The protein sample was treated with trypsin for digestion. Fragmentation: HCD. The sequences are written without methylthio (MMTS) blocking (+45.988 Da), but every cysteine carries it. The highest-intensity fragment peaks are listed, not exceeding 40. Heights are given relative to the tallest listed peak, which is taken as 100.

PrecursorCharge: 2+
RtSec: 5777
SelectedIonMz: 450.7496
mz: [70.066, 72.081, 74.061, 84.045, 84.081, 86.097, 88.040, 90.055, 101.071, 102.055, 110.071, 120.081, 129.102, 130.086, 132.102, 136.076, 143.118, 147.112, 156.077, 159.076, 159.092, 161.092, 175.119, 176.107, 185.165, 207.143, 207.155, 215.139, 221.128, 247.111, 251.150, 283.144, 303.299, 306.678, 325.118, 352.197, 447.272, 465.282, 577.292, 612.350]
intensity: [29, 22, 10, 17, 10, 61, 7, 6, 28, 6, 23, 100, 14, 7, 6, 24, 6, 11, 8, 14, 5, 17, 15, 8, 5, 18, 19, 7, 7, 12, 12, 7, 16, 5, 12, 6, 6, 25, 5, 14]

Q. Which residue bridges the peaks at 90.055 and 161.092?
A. For a gap of 71.037, the match is alanine (A), with residue mass 71.037.

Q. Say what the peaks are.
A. 90.055 [y1], 161.092 [y2], 251.150 [b2], 352.197 [b3], 465.282 [b4], 612.350 [b5], 306.678 [b5++], 447.272 [b4-H2O], 215.139 [internal LT], 74.061 [imm(T)], 84.045 [imm(Q-NH3)], 86.097 [imm(L/I)], 101.071 [imm(Q)], 110.071 [imm(H)], 120.081 [imm(F)]

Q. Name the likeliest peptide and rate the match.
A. {"HLTLFQAA": 0.99}